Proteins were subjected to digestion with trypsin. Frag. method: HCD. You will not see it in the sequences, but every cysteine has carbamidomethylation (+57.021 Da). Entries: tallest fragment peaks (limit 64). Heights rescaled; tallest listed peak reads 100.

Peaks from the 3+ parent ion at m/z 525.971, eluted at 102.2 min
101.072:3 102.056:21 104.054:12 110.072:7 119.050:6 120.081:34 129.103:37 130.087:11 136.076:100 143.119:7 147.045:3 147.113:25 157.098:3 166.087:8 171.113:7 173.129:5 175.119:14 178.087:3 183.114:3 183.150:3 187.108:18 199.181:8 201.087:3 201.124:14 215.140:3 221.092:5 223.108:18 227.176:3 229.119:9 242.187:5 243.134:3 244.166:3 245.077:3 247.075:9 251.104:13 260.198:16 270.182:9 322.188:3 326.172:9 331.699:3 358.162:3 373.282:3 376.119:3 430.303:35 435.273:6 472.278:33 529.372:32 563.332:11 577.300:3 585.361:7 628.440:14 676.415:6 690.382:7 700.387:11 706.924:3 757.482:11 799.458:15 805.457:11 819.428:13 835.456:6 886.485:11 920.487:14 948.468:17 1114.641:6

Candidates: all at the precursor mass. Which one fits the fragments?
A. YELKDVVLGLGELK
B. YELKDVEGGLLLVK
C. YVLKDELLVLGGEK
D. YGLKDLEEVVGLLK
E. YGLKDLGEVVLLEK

The answer is D. Per candidate, the matched b and y ions number 3 for A, 2 for B, 2 for C, 14 for D and 6 for E.

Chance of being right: 99%
Assignments:
102.056	Imm-E
129.103	y1-H2O
130.087	y1-NH3
136.076	Imm-Y
143.119	GL-CO internal
147.113	y1
157.098	VG internal
171.113	GL internal
199.181	LL-CO internal
201.124	DL-CO internal
215.140	LE-CO internal
221.092	b2
227.176	LL internal
229.119	DL internal
242.187	y2-H2O
243.134	LE internal
260.198	y2
270.182	VGL internal
358.162	DLE internal
373.282	y3
430.303	y4
529.372	y5
577.300	b5
628.440	y6
690.382	b6
706.924	y13++
757.482	y7
819.428	b7
948.468	b8
1114.641	y10